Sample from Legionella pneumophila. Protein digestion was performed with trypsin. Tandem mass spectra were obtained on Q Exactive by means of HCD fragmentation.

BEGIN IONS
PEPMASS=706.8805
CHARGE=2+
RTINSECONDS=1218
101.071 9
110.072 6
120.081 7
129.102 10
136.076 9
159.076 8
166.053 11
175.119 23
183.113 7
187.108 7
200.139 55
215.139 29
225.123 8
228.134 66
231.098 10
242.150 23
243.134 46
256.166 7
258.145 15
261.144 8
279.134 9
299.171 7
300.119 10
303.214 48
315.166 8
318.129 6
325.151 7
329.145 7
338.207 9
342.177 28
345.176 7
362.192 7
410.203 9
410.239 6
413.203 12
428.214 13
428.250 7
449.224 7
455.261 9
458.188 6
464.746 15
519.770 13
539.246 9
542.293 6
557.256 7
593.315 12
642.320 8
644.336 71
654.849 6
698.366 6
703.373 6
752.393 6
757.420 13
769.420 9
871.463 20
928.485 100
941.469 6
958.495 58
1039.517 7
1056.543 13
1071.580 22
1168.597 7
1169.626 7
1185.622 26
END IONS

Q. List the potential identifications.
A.
1) NLNLSNIPEDKR, 0.99

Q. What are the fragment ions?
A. 175.119 [y1], 303.214 [y2], 644.336 [y5], 757.420 [y6], 871.463 [y7], 958.495 [y8], 1071.580 [y9], 1185.622 [y10], 593.315 [y10^2], 228.134 [b2], 342.177 [b3], 455.261 [b4], 542.293 [b5], 769.420 [b7], 941.469 [y8-17], 1168.597 [y10-17], 325.151 [b3-17], 752.393 [b7-17], 200.139 [a2], 698.366 [precursor-17^2], 315.166 [int. NLS], 428.250 [int. LNLS]

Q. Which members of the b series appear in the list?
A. b2, b3, b4, b5 and b7.

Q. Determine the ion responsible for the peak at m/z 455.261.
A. The ion b4 gives the peak at m/z 455.261; it corresponds to the first 4 residues (NLNL), charge 1+.

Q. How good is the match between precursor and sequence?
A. Calculated m/z 706.8782 implies an error of +3.2 ppm.